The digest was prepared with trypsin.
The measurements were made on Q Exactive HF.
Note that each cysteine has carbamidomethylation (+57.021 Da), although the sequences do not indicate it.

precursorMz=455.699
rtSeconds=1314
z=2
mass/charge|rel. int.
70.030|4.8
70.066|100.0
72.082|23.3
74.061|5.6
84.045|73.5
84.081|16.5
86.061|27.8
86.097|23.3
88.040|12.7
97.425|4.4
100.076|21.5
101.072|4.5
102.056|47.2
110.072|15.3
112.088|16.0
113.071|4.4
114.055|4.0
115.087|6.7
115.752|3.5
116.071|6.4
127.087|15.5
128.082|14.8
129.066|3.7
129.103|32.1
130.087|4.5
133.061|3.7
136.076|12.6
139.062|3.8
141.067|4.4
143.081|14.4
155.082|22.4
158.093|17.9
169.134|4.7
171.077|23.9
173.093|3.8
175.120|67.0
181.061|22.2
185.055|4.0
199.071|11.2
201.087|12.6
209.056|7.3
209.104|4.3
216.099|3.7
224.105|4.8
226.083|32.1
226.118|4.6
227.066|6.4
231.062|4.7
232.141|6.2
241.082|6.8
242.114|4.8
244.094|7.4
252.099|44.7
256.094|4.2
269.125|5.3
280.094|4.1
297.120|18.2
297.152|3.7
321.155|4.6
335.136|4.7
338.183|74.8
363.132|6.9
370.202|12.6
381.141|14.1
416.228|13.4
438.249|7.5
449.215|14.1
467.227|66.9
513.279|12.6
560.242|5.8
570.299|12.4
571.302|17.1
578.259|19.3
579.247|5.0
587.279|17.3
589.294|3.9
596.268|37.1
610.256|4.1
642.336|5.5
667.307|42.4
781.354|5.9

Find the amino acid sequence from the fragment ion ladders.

Precursor record: m/z 455.699 | charge 2+ | neutral mass 909.383 Da.

y fragments, read from the C-terminus, starting with one water and one proton (19.018):
y1 175.120: +156.102 = R
y2 338.183: +163.063 = Y
y3 467.227: +129.044 = E
y4 596.268: +129.041 = E
y5 667.307: +71.039 = A
y6 781.354: +114.047 = N
MH+ minus the last y ion: 129.04 = E

Matched peptide: ENAEEYR. Calculated mass: 909.383 Da.

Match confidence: firm, 99%
Ion assignments: 84.05: Imm-E-H2O, 102.06: a1, 112.09: Imm-R-NH3, 136.08: Imm-Y, 158.09: y1-NH3, 175.12: y1, 216.10: a2, 226.08: b2-H2O, 227.07: b2-NH3, 244.09: b2, 297.12: b3-H2O, 321.16: y2-NH3, 338.18: y2, 449.22: y3-H2O, 467.23: y3, 578.26: y4-H2O, 579.25: y4-NH3, 596.27: y4, 667.31: y5, 781.35: y6